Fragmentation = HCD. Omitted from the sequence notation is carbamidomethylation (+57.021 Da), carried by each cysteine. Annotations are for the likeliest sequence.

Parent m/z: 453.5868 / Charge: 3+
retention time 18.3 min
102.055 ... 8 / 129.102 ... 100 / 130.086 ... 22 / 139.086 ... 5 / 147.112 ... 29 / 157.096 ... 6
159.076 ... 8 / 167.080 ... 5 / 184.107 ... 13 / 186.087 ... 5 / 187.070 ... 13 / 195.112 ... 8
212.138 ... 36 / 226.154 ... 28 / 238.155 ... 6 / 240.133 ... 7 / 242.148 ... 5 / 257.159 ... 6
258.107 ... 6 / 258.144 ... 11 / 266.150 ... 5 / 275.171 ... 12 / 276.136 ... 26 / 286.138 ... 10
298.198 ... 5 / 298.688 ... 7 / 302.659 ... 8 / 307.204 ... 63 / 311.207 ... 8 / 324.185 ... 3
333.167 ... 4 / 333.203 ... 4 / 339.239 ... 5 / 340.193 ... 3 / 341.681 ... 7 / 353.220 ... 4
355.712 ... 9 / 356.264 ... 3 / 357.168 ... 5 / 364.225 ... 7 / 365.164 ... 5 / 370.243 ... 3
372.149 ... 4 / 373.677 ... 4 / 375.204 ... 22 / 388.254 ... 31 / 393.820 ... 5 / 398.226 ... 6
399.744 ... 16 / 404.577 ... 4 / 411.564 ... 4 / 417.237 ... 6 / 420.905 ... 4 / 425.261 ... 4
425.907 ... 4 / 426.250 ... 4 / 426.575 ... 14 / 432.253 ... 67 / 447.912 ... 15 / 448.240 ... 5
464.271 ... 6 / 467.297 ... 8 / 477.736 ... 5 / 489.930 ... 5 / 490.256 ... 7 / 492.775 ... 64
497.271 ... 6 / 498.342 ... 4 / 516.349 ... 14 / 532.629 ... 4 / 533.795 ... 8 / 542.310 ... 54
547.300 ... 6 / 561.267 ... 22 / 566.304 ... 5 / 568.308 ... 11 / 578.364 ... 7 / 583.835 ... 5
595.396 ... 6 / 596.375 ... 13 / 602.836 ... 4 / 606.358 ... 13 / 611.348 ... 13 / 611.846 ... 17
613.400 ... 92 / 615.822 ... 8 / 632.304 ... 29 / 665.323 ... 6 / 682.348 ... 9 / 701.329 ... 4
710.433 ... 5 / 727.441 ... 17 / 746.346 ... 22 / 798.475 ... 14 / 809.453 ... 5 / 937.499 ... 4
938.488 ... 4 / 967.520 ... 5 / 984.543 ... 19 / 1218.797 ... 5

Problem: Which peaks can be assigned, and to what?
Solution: 147.112 is y1+ +K | 275.171 is y2+ +Q | 388.254 is y3+ +L | 516.349 is y4+ +K | 613.400 is y5+ +P | 307.204 is y5++ | 727.441 is y6+ +N | 364.225 is y6++ | 798.475 is y7+ +A | 399.744 is y7++ | 984.543 is y9+ +GE | 492.775 is y9++ | 542.310 is y10++ +V | 606.358 is y11++ +K | 276.136 is b2+ +M(+15.99)K | 375.204 is b3+ +V | 561.267 is b5+ +GE | 632.304 is b6+ +A | 746.346 is b7+ +N | 373.677 is b7++ | 129.102 is y1-H2O+ | 130.086 is y1-NH3+ | 257.159 is y2-H2O+ | 258.144 is y2-NH3+ | 370.243 is y3-H2O+ | 596.375 is y5-NH3+ | 298.688 is y5-NH3++ | 355.712 is y6-NH3++ | 967.520 is y9-NH3+ | 212.138 is b2-CH4SO+ | 311.207 is b3-CH4SO+ | 497.271 is b5-CH4SO+ | 568.308 is b6-CH4SO+ | 682.348 is b7-CH4SO+ | 365.164 is b7-NH3++ | 477.736 is b9-NH3++ | 432.253 is precursor-CH4SO+++ | 447.912 is precursor-NH3+++ | 157.096 is VG internal | 159.076 is GE-CO internal | 186.087 is AN internal | 187.070 is GE internal | 226.154 is PK internal | 242.148 is LQ internal | 258.107 is GEA internal | 286.138 is VGE internal | 339.239 is PKL internal | 372.149 is GEAN internal | 467.297 is PKLQ internal | 102.055 is immonium E

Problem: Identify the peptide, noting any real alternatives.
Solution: M(+15.99)KVGEANPKLQK
Estimated confidence: 99%

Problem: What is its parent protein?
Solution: Carbonic anhydrase 1 (CA1, P00915), residues 149 to 160.

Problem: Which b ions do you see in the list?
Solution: b2, b3, b5, b6 and b7.